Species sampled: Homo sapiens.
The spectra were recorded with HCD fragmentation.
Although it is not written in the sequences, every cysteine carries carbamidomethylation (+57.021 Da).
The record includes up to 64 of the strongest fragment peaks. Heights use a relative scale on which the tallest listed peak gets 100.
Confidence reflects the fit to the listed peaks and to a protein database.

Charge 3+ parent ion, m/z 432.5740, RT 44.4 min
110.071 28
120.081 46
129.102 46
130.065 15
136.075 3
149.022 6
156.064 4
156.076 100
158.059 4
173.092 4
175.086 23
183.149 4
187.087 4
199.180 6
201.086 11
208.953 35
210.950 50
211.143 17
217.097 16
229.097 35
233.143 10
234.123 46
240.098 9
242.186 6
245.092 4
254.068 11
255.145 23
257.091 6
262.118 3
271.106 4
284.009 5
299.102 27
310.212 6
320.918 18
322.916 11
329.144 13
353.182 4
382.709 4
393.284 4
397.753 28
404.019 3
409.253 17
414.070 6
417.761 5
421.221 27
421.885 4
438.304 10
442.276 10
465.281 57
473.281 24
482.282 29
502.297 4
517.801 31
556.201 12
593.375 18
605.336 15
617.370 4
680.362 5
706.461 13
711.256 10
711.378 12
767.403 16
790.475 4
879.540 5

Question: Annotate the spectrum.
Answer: 156.076 (y1 +H), 255.145 (y2 +V), 465.281 (y4 +PL), 233.143 (y4++), 593.375 (y5 +K), 706.461 (y6 +L), 417.761 (y7++ +Q), 482.282 (y8++ +E), 517.801 (y9++ +A), 262.118 (b2 +NF), 409.253 (y7-NH3++), 473.281 (y8-H2O++), 245.092 (b2-NH3), 234.123 (a2), 173.092 (internal-AE-CO), 183.149 (internal-PL-CO), 201.086 (internal-AE), 211.143 (internal-PL), 242.186 (internal-LK), 310.212 (internal-PLV), 329.144 (internal-AEQ), 438.304 (internal-KPLV), 110.071 (immonium H), 120.081 (immonium F)

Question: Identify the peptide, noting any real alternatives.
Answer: NFAEQLKPLVH (prob. 0.99)

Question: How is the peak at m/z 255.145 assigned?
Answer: At m/z 255.145 the ion is y2, which denotes the last 2 residues (VH), charge 1+.

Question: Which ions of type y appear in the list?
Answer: y1, y2, y4, y5, y6, y7, y8 and y9.